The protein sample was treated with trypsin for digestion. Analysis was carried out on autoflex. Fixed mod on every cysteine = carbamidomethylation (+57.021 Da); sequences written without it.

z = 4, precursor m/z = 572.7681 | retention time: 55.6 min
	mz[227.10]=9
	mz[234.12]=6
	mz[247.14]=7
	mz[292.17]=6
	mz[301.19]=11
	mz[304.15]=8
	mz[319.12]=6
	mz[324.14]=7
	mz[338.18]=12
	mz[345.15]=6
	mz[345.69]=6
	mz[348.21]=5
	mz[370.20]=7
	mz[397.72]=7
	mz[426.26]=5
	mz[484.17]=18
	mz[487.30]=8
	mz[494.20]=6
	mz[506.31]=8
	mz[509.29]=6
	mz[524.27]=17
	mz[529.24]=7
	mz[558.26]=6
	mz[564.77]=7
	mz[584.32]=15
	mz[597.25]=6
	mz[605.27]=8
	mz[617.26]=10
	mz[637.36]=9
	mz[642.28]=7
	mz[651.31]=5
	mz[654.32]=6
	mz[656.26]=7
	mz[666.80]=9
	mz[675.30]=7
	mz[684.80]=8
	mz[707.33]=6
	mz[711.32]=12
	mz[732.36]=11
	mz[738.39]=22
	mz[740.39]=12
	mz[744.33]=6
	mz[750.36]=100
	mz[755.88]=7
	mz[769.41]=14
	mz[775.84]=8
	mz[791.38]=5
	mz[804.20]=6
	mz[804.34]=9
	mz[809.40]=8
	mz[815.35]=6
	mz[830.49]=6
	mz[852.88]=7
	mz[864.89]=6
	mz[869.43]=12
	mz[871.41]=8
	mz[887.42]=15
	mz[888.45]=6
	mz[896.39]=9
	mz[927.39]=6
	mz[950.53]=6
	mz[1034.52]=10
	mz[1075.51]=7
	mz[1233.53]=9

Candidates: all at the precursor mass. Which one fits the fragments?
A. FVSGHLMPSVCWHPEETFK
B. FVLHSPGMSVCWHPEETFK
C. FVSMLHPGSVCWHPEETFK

Answer: B

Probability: 0.99
Fragment annotation:
internal PE 227.10
b2 247.14
internal LHS 338.18
y4 524.27
b5 584.32
y9 2+ 617.26
y10 2+ 666.80
y6-H2O 732.36
b7 738.39
y6 750.36
y12 2+ 775.84
y13 2+ 804.34
y14 2+ 852.88
b8 869.43
y7 887.42
y15 2+ 896.39
y9 1233.53